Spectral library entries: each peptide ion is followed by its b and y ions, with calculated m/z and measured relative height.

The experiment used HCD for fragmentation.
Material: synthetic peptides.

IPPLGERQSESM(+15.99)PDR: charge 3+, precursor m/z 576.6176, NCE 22
m=211.144 i=0.163 b2
m=654.286 i=0.033 y11²⁺
m=710.828 i=0.022 y12²⁺
m=759.354 i=1.000 y13²⁺
m=807.881 i=0.065 y14²⁺

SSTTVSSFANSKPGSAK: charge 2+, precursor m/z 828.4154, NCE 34
m=147.113 i=0.070 y1
m=175.071 i=0.110 b2
m=218.150 i=0.020 y2
m=276.119 i=0.030 b3
m=305.182 i=0.020 y3
m=362.203 i=0.050 y4
m=377.167 i=0.080 b4
m=430.235 i=0.050 y9²⁺
m=459.256 i=1.000 y5
m=476.235 i=0.030 b5
m=547.285 i=0.020 y11²⁺
m=587.351 i=0.120 y6
m=590.801 i=0.110 y12²⁺
m=640.336 i=0.020 y13²⁺
m=674.383 i=0.120 y7
m=690.859 i=0.020 y14²⁺
m=741.383 i=0.020 y15²⁺
m=788.426 i=0.170 y8
m=859.463 i=0.300 y9
m=1006.532 i=0.220 y10
m=1093.564 i=0.310 y11
m=1180.596 i=0.750 y12
m=1279.664 i=0.150 y13
m=1380.712 i=0.040 y14

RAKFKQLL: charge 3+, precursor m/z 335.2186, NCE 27
m=132.102 i=1.000 y1
m=228.146 i=0.290 b2
m=252.158 i=0.080 b4²⁺
m=316.206 i=0.430 b5²⁺
m=356.240 i=0.320 b3
m=373.245 i=0.070 y3
m=380.235 i=0.810 b6²⁺
m=388.755 i=0.040 y6²⁺
m=436.777 i=0.940 b7²⁺
m=501.340 i=0.090 y4
m=503.309 i=0.180 b4
m=631.404 i=0.300 b5
m=648.408 i=0.030 y5
m=759.462 i=0.110 b6

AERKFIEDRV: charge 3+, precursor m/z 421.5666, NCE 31
m=201.087 i=0.030 b2
m=243.145 i=0.030 b4²⁺
m=274.187 i=0.150 y2
m=316.174 i=0.040 y5²⁺
m=316.679 i=0.410 b5²⁺
m=357.188 i=0.060 b3
m=373.221 i=0.140 b6²⁺
m=389.214 i=0.410 y3
m=389.708 i=0.010 y6²⁺
m=437.743 i=0.010 b7²⁺
m=485.283 i=0.340 b4
m=495.256 i=0.060 b8²⁺
m=518.257 i=1.000 y4
m=531.806 i=0.110 y8²⁺
m=596.328 i=0.210 y9²⁺
m=631.341 i=0.390 y5
m=632.352 i=0.340 b5
m=745.436 i=0.010 b6
m=778.409 i=0.070 y6

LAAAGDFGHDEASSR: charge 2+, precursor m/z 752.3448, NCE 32
m=175.119 i=0.080 y1
m=185.128 i=0.600 b2
m=256.166 i=0.610 b3
m=262.151 i=0.050 y2
m=327.203 i=0.100 b4
m=349.183 i=0.110 y3
m=401.178 i=0.130 y7²⁺
m=420.220 i=0.200 y4
m=429.689 i=0.080 y8²⁺
m=499.251 i=0.100 b6
m=503.223 i=0.310 y9²⁺
m=549.263 i=0.340 y5
m=560.736 i=0.140 y10²⁺
m=589.247 i=0.540 y11²⁺
m=624.766 i=0.640 y12²⁺
m=660.284 i=1.000 y13²⁺
m=664.290 i=0.420 y6
m=665.289 i=0.070 b14²⁺
m=695.803 i=0.540 y14²⁺
m=801.349 i=0.340 y7
m=840.400 i=0.050 b9
m=858.370 i=0.750 y8
m=955.427 i=0.070 b10
m=1005.438 i=0.610 y9
m=1084.469 i=0.030 b11
m=1120.465 i=0.250 y10
m=1177.487 i=0.750 y11
m=1248.524 i=0.290 y12
m=1319.561 i=0.280 y13
m=1390.598 i=0.060 y14

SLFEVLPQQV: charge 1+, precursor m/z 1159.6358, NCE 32
m=201.123 i=0.050 b2
m=246.145 i=0.230 y2
m=348.192 i=0.110 b3
m=374.203 i=0.060 y3
m=471.256 i=1.000 y4
m=477.234 i=0.330 b4
m=576.303 i=0.200 b5
m=584.340 i=0.180 y5
m=689.387 i=0.040 b6

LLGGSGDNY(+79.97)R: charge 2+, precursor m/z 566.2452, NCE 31
m=175.119 i=0.050 y1
m=227.175 i=0.170 b2
m=284.197 i=0.030 b3
m=352.624 i=0.010 y5²⁺
m=396.140 i=0.040 y6²⁺
m=418.149 i=0.020 y2
m=424.650 i=0.030 y7²⁺
m=453.161 i=0.040 y8²⁺
m=509.703 i=0.100 y9²⁺
m=532.192 i=0.100 y3
m=647.219 i=0.050 y4
m=704.240 i=0.130 y5
m=791.272 i=0.110 y6
m=848.293 i=0.120 y7
m=905.315 i=1.000 y8
m=1018.399 i=0.090 y9

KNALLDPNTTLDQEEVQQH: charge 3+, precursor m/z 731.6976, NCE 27
m=156.077 i=0.879 y1
m=243.145 i=0.121 b2
m=284.135 i=0.151 y2
m=314.182 i=0.061 b3
m=412.194 i=0.455 y3
m=427.266 i=0.121 b4
m=449.207 i=0.061 y7²⁺
m=484.264 i=0.151 b9²⁺
m=506.720 i=0.061 y8²⁺
m=511.262 i=0.364 y4
m=540.350 i=0.545 b5
m=563.262 i=0.061 y9²⁺
m=640.305 i=0.545 y5
m=648.843 i=0.061 b12²⁺
m=655.377 i=1.000 b6
m=712.873 i=0.061 b13²⁺
m=769.348 i=0.515 y6
m=769.858 i=0.151 y13²⁺
m=777.394 i=0.121 b14²⁺
m=841.915 i=0.061 b15²⁺
m=866.473 i=0.273 b8
m=897.406 i=0.212 y7
m=967.521 i=0.121 b9
m=1012.433 i=0.818 y8
m=1068.568 i=0.242 b10
m=1125.517 i=0.303 y9
m=1181.652 i=0.121 b11
m=1226.565 i=0.061 y10
m=1296.679 i=0.061 b12